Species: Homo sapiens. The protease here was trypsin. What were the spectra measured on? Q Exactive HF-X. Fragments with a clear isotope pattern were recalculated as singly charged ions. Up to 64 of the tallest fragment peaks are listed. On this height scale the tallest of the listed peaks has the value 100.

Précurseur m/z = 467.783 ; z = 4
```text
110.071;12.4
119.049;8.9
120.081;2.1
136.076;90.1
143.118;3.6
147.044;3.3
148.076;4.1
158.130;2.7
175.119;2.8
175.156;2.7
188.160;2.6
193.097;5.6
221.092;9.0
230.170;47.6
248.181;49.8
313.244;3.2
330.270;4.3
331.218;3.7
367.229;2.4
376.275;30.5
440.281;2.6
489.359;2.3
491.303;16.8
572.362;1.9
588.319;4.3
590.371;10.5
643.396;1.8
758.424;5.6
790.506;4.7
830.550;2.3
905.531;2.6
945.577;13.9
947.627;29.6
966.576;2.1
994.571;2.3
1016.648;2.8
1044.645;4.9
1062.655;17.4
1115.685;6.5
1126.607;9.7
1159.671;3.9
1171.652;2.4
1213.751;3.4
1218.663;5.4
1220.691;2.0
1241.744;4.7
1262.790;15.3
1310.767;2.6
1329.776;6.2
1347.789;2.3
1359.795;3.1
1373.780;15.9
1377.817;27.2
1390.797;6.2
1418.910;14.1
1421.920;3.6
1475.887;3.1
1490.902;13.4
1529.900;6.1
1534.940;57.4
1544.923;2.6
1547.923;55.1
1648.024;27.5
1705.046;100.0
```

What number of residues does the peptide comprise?
Residue count: 10.

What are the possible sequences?
YGIDK(+229.16)DK(+229.16)VDK(+229.16)
Confidence: 0.99
Alternatives: none

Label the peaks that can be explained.
1705.046 = y9, 136.076 = imm Y, 1534.940 = y7, 230.170 = tag ion, 376.275 = y1, 947.627 = y4, 1648.024 = y8, 1377.817 = b8, 1062.655 = y5, 491.303 = y2, 945.577 = int. DK(+229.16)DK(+229.16), 590.371 = y3, 221.092 = b2, 193.097 = a2, 1044.645 = y5-H2O, 588.319 = int. DK(+229.16)D, 1359.795 = b8-H2O, 830.550 = int. K(+229.16)DK(+229.16), 572.362 = y3-H2O, 643.396 = int. GIDK(+229.16)

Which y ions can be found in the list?
y1, y2, y3, y4, y5, y7, y8 and y9.